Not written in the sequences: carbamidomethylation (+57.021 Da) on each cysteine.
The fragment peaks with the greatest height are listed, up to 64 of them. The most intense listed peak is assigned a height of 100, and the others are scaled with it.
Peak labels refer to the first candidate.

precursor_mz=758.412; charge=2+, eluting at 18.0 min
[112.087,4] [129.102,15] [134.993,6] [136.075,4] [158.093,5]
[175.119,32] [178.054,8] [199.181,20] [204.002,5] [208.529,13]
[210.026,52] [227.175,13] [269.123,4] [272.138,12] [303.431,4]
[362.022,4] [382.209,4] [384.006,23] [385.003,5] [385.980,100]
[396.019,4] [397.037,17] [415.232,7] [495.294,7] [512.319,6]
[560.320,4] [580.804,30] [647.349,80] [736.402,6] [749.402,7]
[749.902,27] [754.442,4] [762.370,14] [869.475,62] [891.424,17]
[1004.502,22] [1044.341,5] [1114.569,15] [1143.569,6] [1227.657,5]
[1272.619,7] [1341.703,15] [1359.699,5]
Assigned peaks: imm. R-NH3 (112.09) | y1-NH3 (158.09) | y1 (175.12) | a2 (199.18) | b2 (227.18) | y2-NH3 (272.14) | b4-NH3 (495.29) | b4 (512.32) | y5 (560.32) | y10++ (580.80) | y6 (647.35) | precursor-H2O++ (749.40) | precursor-NH3++ (749.90) | b6 (754.44) | y7 (762.37) | b7 (869.48) | y8 (891.42) | y9 (1004.50) | b10 (1114.57) | y10-NH3 (1143.57) | b11 (1227.66) | y11-NH3 (1272.62) | b12 (1341.70)
ID: ILERIEDSTGLNR, 99%
Mods: none
Monoisotopic mass: 1514.8053 Da
Matched intensity: 59%
Cleavages seen: 10 of 12
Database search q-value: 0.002
Source protein: Ribosome quality control complex subunit TCF25 (TCF25, Q9BQ70)
Protein positions: 153-165
Measured neutral mass: 1514.809 Da
Order taken from the database: T9-G10

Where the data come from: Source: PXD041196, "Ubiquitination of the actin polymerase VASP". organism=Homo sapiens. Conditions of this sample: strain: HEK293; material: immunoprecipitated Myc-VASP gel band; genotype: overexpression of Myc-tagged human VASP; treatment: MG-132; dose: 10 µM; time: 1 h; extract: Myc immunoprecipitation. Proteolysis was carried out with trypsin. The instrument was Q Exactive HF, and the fragmentation method was HCD.